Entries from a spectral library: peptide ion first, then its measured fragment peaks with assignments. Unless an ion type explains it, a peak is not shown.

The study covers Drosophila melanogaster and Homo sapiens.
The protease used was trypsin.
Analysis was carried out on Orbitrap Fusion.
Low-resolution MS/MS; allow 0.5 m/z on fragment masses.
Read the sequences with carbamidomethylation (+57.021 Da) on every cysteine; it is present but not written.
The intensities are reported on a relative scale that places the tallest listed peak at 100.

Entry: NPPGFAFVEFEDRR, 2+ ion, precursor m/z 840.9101
120.1 7 F immonium
157.1 3 y1-H2O+
175.1 33 y1+
184.1 22 a2+
212.1 8 b2+
291.1 12 b3-H2O+
309.1 5 b3+
313.2 8 y2-H2O+
331.2 53 y2+
366.1 4 b4+
446.2 6 y3+
496.2 3 b5-NH3+
513.2 4 b5+
567.2 6 b6-NH3+
584.3 5 b6+
705.5 10 y5-NH3+
706.3 4 y5-NH3+ 13C
714.3 7 b7-NH3+
722.2 7 y5+
723.2 4 y5+ 13C
735.4 58 y12++
753.8 8 b13++
775.1 30 y13-H2O++
784.4 28 y13++
813.3 3 b8-NH3+
830.4 4 b8+
832.1 100 precursor-H2O++
832.8 52 precursor-NH3++
950.4 3 y7+
959.3 4 b9+
Probability correct: 99%